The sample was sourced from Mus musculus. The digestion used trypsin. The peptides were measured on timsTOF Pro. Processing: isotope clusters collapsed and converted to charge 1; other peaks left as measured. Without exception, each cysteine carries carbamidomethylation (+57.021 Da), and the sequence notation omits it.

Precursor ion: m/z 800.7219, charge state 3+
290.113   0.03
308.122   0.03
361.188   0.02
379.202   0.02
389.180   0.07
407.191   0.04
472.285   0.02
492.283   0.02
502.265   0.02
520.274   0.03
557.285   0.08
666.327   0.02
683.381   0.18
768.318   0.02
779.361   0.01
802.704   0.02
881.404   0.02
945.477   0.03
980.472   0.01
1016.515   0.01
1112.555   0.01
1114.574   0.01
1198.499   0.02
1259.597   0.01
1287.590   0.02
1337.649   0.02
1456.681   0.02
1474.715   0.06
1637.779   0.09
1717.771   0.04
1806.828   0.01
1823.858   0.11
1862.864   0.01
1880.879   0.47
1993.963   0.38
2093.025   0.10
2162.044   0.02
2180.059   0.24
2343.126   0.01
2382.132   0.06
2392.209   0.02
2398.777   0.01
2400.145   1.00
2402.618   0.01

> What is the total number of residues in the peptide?
Residues: 21.

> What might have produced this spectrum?
GYSVIGWYHSHPAFDPNPSLR
Confidence: 99%

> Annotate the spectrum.
2400.145 -> parent | 1880.879 -> y16 | 1993.963 -> y17 | 2180.059 -> y19 | 683.381 -> y6 | 1823.858 -> y15 | 2093.025 -> y18 | 1637.779 -> y14 | 557.285 -> y10²⁺ | 389.180 -> b4-H2O | 1474.715 -> y13 | 407.191 -> b4 | 1717.771 -> b15 | 308.122 -> b3 | 520.274 -> b5 | 945.477 -> y8 | 290.113 -> b3-H2O | 1287.590 -> b11 | 492.283 -> a5 | 2162.044 -> y19-H2O | 1337.649 -> y12 | 502.265 -> b5-H2O | 472.285 -> y4 | 1259.597 -> a11 | 1862.864 -> y16-H2O | 2343.126 -> y20 | 1806.828 -> y15-NH3 | 1016.515 -> y9

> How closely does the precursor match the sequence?
Using the theoretical m/z of 800.7222, one obtains an error of -0.4 ppm.